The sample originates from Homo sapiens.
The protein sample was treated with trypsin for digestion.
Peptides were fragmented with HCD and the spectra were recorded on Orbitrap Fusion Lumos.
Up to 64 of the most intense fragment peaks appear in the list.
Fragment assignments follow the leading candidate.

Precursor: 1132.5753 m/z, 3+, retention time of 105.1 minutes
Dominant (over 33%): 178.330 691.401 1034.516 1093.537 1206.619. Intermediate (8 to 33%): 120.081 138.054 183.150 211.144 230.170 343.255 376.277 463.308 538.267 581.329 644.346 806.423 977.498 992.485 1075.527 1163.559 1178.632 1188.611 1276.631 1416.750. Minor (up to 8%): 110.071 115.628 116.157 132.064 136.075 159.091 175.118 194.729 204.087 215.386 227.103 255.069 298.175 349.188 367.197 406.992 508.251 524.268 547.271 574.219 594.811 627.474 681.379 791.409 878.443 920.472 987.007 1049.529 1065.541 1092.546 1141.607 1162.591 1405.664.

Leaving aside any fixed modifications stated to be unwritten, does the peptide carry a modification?
Yes, specifically a TMT 6/10/11-plex tag on the N-terminus and a TMT 6/10/11-plex tag on K27.

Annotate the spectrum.
y1 +K[TMT6plex] (376.277) | y2 +S (463.308) | y4 +PM (691.401) | y5 +D (806.423) | y6 +N (920.472) | y7 +G (977.498) | y8 +G (1034.516) | y9 +E (1163.559) | y10 +L (1276.631) | y11 +E (1405.664) | b1 +[TMT6plex]-I (343.255) | b4 +GED (644.346) | b5 +F (791.409) | b6 +S (878.443) | b7 +N (992.485) | b8 +T (1093.537) | b9 +I (1206.619) | b11 +PI (1416.750) | b8-H2O (1075.527) | b9-H2O (1188.611) | a8 (1065.541) | a9 (1178.632) | internal-IP-CO (183.150) | internal-IP (211.144) | internal-PIS (298.175) | imm(F) (120.081) | imm(W) (159.091) | cleaved tag (230.170)

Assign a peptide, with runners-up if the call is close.
[TMT6plex]-IGEDFSNTIPISSLTWELEGGNDPMSK[TMT6plex] 99%

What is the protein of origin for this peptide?
Nucleolar protein 8 (NOL8, Q76FK4), residues 178 to 204.

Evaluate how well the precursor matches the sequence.
We calculate m/z 1132.5742, so the error is +1.0 ppm.

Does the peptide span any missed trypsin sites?
No.

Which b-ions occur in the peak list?
b1, b4, b5, b6, b7, b8, b9 and b11.